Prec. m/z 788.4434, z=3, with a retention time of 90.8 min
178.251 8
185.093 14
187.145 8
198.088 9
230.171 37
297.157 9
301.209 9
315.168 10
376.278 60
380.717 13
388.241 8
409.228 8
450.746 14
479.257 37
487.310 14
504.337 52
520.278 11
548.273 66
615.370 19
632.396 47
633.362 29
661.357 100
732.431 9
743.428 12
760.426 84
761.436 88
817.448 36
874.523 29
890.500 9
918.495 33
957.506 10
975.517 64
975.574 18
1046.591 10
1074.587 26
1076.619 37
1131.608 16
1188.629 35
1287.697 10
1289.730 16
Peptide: (+229.16)-ASC(+57.02)IVGTGVGGVTTLEQQK(+229.16) 0.99
Theoretical neutral mass: 2362.2932 Da
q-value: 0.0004
Species: Desulfitobacterium hafniense
Measured neutral mass: 2362.308 Da
Labelled peaks: [(376.278, "y1"), (504.337, "y2"), (632.396, "y3"), (761.436, "y4"), (874.523, "y5"), (975.574, "y6"), (1076.619, "y7"), (1289.730, "y10"), (301.209, "b1"), (388.241, "b2"), (548.273, "b3"), (661.357, "b4"), (760.426, "b5"), (817.448, "b6"), (918.495, "b7"), (975.517, "b8"), (1074.587, "b9"), (1131.608, "b10"), (1188.629, "b11"), (1287.697, "b12"), (487.310, "y2-NH3"), (615.370, "y3-NH3"), (743.428, "y4-H2O"), (957.506, "b8-H2O"), (520.278, "a3"), (633.362, "a4"), (732.431, "a5"), (890.500, "a7"), (1046.591, "a9"), (315.168, "internal VGTG"), (230.171, "intact tag")]

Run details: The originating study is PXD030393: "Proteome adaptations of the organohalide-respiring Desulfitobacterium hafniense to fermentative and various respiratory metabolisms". The sample was obtained from Desulfitobacterium hafniense DCB-2. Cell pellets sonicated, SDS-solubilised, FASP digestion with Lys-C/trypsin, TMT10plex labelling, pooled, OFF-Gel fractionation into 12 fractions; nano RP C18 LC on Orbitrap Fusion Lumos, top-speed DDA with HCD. Experimental condition: strain: DCB-2; material: cells; extract: OFF-Gel peptide fraction; fraction: 04. Digestion: trypsin. Data were collected with HCD fragmentation on Orbitrap Fusion Lumos.